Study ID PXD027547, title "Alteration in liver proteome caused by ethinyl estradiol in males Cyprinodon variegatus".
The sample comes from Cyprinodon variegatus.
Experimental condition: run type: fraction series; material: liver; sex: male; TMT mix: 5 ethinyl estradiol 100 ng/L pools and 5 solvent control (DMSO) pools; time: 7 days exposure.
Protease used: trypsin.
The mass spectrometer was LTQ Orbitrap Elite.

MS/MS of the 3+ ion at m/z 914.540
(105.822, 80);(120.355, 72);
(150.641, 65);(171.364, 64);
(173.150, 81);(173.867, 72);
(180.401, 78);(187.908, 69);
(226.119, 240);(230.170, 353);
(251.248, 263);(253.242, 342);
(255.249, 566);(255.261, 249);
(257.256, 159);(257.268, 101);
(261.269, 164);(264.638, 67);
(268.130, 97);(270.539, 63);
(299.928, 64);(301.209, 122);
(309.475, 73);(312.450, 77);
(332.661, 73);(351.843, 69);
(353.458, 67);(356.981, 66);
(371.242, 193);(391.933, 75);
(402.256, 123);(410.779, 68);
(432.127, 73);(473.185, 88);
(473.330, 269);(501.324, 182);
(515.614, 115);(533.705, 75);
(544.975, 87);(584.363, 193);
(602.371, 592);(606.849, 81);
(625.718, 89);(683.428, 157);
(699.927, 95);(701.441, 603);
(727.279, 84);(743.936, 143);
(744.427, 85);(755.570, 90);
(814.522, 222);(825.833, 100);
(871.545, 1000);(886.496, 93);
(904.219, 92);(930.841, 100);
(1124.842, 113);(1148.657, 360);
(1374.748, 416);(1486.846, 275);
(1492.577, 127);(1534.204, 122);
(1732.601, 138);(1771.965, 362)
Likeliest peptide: [TMT6plex]-ATVTVLGVPSTPQISGFEK[TMT6plex]PVR (near certain, 99%)
Mods: a TMT 6/10/11-plex tag on the N-terminus and a TMT 6/10/11-plex tag on K19
Formula: C119[13C]8H211N29[15N]2O35
Intensity explained: 50%
Bonds covered: 11 of 21
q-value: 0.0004
Observed mass: 2740.598 Da
Stretches of unproven order: P9-T11, P12-I14, S15-K19, P20-R22
Marked peaks:
PQ internal 226.12
tag ion 230.17
b1 301.21
y3 371.24
b2 402.26
a3 473.33
b3 501.32
b4-H2O 584.36
b4 602.37
b5-H2O 683.43
b5 701.44
y11^2 743.94
b6 814.52
b7 871.55
y14^2 886.50
y8 1148.66
y11 1486.85
y14 1771.97